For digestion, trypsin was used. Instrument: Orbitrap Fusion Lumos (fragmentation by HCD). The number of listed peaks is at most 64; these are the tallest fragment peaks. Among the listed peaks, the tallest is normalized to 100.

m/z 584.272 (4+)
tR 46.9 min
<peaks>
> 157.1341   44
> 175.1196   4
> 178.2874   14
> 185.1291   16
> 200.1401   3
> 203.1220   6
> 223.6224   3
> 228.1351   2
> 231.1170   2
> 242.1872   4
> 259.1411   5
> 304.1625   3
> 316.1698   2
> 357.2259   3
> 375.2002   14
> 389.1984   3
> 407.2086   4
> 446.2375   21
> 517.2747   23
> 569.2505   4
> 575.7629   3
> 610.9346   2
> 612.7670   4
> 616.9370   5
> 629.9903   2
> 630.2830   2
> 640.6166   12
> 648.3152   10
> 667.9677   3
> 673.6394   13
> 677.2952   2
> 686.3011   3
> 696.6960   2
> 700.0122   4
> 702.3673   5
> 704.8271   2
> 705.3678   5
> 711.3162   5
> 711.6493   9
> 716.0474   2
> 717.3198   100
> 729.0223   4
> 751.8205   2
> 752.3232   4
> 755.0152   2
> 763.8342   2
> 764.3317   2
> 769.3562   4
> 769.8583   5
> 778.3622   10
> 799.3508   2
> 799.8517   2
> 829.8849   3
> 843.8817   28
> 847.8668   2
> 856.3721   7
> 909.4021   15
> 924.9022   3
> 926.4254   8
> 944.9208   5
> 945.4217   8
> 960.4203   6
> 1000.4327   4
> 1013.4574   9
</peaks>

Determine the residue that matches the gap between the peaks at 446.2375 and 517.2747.
A residue mass of 71.0371, that of alanine (A), matches the observed gap of 71.0372.

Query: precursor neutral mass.
First m/z − 1.00728, then × 4: 2333.059 Da.

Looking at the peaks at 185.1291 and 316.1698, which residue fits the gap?
It works out to 131.0407, which fits methionine (M) (residue mass 131.0405).

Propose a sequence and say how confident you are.
AIMVAHNANFDHSFMMAAAER, 99%

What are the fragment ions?
y19+++ (717.3198), a2 (157.1341), b15++ (843.8817), y5 (517.2747), y4 (446.2375), b2 (185.1291), b16++ (909.4021), y3 (375.2002), y18+++ (673.6394), y17+++ (640.6166), b14++ (778.3622), y6 (648.3152), y9 (1013.4574), y8 (926.4254), b17++ 13C (945.4217), y15++ (856.3721), int(MV-CO) (203.1220), y17++ (960.4203), y5++ (259.1411), y16+++ (616.9370), b14-H2O++ 13C (769.8583), b17++ (944.9208), b14-H2O++ (769.3562), y1 (175.1196), y2 (304.1625), y10++ (575.7629), y16++ (924.9022), y4++ (223.6224), y14++ 13C (799.8517), b13++ (704.8271), y20+++ (755.0152), y13++ 13C (764.3317), b17+++ (630.2830), b3 (316.1698), int(MV) (231.1170), y15-NH3++ (847.8668), y13++ (763.8342), y14++ (799.3508)

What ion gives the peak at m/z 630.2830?
Peak m/z 630.2830 -> b17+++: the first 17 residues (AIMVAHNANFDHSFMMA), charge 3+.

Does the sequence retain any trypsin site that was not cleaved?
There are none.